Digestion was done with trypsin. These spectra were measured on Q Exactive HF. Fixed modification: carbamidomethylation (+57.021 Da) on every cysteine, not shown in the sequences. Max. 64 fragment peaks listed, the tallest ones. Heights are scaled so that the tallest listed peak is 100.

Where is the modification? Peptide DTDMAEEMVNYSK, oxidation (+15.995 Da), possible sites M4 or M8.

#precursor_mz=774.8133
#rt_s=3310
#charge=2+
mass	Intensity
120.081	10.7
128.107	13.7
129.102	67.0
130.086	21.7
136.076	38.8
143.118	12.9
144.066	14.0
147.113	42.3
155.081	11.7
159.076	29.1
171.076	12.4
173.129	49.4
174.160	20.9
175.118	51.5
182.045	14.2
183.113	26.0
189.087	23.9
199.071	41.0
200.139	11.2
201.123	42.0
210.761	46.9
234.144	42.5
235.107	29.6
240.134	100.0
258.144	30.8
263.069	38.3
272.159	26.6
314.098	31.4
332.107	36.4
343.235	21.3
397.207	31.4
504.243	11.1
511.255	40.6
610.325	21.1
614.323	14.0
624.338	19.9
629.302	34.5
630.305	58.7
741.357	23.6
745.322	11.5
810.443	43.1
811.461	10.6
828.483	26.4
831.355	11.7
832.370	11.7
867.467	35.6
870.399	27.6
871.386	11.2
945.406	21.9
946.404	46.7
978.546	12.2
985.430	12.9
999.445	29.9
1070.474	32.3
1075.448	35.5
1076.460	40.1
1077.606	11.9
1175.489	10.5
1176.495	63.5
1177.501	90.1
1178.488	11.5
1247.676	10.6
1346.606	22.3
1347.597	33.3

The modification resides on M4; written in full, DTDM[Oxidation]AEEMVNYSK. Checked against y7 at 870.399, y8 at 999.445 and y9 at 1070.474: M4 fits, no fit for M8.

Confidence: confident, 99%
What each peak is:
y1-H2O 129.102
y2 234.144
y1 147.113
b2-H2O 199.071
y4 511.255
immonium Y 136.076
b3 332.107
y9 1070.474
b3-H2O 314.098
y3 397.207
y8 999.445
y7 870.399
a2 189.087
y6 741.357
y1-NH3 130.086
y5 610.325
Probable co-eluting peptide: VTGLTENSDYQYR (2+), giving y1 175.118, b2 201.123, b3 258.144, y4 629.302, y6 831.355, y7 945.406, y9 1175.489